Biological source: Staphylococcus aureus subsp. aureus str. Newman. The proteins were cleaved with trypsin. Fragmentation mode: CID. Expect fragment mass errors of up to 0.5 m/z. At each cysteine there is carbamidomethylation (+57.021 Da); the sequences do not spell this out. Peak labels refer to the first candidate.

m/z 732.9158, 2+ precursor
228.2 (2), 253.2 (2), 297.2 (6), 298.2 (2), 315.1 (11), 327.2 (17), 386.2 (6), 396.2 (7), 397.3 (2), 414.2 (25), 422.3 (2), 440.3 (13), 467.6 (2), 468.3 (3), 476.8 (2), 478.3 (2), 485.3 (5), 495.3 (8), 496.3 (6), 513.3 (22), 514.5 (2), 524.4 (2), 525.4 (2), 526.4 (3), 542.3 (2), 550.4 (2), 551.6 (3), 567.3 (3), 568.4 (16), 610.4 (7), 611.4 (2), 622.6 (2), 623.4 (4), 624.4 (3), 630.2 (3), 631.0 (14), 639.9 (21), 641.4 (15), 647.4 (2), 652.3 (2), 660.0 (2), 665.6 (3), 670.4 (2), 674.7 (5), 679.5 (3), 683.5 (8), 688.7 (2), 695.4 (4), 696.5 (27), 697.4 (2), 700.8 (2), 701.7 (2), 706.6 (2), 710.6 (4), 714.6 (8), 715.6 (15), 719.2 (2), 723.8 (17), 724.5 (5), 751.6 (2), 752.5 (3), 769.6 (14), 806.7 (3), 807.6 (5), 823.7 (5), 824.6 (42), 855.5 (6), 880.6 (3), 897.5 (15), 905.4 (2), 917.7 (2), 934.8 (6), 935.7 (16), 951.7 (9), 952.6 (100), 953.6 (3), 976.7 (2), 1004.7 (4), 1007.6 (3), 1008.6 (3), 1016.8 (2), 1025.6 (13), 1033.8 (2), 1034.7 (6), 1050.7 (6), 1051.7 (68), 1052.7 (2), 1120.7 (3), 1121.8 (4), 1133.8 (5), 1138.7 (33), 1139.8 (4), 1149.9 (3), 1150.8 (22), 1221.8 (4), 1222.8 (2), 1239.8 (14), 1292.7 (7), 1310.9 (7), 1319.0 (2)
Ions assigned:
mz,ion
327.2,y3+ +TAK[Label:13C(6)15N(2)]
440.3,y4+ +L
568.4,y5+ +Q
696.5,y6+ +Q
824.6,y7+ +Q
952.6,y8+ +Q
1051.7,y9+ +V
526.4,y9++
1150.8,y10+ +V
639.9,y11++ +Q
683.5,y12++ +S
315.1,b3+ +VSQ
414.2,b4+ +V
513.3,b5+ +V
641.4,b6+ +Q
769.6,b7+ +Q
897.5,b8+ +Q
1025.6,b9+ +Q
1138.7,b10+ +L
1239.8,b11+ +T
1310.9,b12+ +A
679.5,y6-NH3+
1034.7,y9-NH3+
631.0,y11-H2O++
297.2,b3-H2O+
396.2,b4-H2O+
495.3,b5-H2O+
623.4,b6-H2O+
752.5,b7-NH3+
880.6,b8-NH3+
1007.6,b9-H2O+
1120.7,b10-H2O+
1221.8,b11-H2O+
1292.7,b12-H2O+
386.2,a4+
485.3,a5+
723.8,precursor-H2O++
514.5,b5+ iso1
697.4,y6+ iso1
953.6,y8+ iso1
1052.7,y9+ iso1
1139.8,b10+ iso1
Candidates, best first:
#1 VSQVVQQQQLTAK[Label:13C(6)15N(2)]	99%
Chemical formula: C56[13C]6H109N17[15N]2O21 | Precursor mass error: -1.2 ppm | Intensity explained: 75% | Cleavages seen: 12 of 12 | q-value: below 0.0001 | From protein: 5'-methylthioadenosine/S-adenosylhomocysteine nucleosidase (mtnN, A6QHE1) | Position in protein: 128-140 | Organism: Staphylococcus aureus | Residues whose order the peaks leave open: none